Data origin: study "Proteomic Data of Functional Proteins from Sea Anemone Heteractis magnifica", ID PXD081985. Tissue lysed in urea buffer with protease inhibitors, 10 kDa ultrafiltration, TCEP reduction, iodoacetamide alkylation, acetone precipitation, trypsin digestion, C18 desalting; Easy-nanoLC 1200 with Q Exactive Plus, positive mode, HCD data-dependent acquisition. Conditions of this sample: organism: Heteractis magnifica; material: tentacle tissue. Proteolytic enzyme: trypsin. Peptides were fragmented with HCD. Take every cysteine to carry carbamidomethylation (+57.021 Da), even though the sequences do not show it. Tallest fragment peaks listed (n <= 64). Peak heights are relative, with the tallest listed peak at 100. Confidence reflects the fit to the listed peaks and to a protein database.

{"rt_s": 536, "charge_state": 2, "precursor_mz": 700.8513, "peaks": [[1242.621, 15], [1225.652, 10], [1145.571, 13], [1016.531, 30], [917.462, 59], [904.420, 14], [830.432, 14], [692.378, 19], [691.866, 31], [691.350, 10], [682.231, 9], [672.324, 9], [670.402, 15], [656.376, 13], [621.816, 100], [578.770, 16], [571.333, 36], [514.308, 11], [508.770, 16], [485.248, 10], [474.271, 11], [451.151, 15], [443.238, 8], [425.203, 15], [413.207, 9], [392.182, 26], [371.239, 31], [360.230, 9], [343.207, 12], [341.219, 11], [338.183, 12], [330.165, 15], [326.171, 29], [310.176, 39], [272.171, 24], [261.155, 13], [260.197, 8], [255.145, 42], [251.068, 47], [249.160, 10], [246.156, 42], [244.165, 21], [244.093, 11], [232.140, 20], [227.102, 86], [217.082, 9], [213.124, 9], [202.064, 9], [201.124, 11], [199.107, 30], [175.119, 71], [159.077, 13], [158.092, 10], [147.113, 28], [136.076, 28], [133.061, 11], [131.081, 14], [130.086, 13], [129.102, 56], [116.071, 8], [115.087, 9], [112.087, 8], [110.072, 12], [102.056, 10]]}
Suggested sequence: GTPEVSCVGPNRK
Est. probability: 99%
Precursor mass error: +0.2 ppm; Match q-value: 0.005; Precursor neutral mass: 1399.688 Da
Assignments:
102.056 immonium E
112.087 immonium R-17
129.102 y1-18
130.086 y1-17
131.081 a2
147.113 y1
159.077 b2
326.171 internal PEV
413.207 internal PEVS
508.770 y9(2+)
514.308 y4
571.333 y5
621.816 y11(2+)
670.402 y6
830.432 y7
917.462 y8
1016.531 y9
1145.571 y10
1242.621 y11